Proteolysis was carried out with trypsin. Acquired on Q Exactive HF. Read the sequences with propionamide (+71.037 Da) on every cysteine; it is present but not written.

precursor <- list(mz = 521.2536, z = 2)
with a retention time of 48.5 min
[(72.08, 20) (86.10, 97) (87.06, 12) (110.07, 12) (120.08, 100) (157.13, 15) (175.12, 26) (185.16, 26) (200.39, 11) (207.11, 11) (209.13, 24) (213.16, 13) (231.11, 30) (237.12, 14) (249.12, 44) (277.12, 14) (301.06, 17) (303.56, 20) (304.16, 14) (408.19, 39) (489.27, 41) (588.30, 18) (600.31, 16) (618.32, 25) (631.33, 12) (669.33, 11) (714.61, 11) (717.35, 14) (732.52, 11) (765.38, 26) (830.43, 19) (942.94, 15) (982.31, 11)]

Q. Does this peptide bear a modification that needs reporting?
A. No, none.

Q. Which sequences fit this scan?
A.
* EFFESNIR: confident

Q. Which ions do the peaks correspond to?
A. y1 175.12, y4 489.27, y5 618.32, y6 765.38, b2 277.12, y5-H2O 600.31, a2 249.12, imm(L/I) 86.10, imm(N) 87.06, imm(F) 120.08

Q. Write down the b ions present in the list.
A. b2.